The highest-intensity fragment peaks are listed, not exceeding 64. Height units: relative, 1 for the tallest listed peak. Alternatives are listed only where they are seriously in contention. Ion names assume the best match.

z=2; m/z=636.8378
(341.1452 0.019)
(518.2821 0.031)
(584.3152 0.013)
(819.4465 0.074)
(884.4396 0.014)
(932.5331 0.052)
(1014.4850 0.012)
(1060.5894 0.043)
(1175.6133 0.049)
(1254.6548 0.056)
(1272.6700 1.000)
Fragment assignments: 518.2821 (y4), 819.4465 (y6 +SK[+86.0368]), 932.5331 (y7 +L), 1060.5894 (y8 +Q), 1175.6133 (y9 +D), 341.1452 (b3 +PDQ), 884.4396 (b7), 1272.6700 (precursor)
Possible sequences:
#1 PDQLSK[+86.0368]EELK, strong
Modified residues: hydroxyisobutyrylation on K6; Formula: C55H93N13O21; Mass error: +0.1 ppm; Bonds covered: 6 of 9; Neutral mass: 1271.661 Da; Cleavage: one end was not made by the enzyme; Order not fixed by the main ion series: S5-K6, E8-K10

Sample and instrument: organism=Mus musculus. Digestion enzyme: trypsin. The spectra were recorded on timsTOF Pro. Where isotope peaks gave a fragment's charge, it was converted to its singly charged m/z.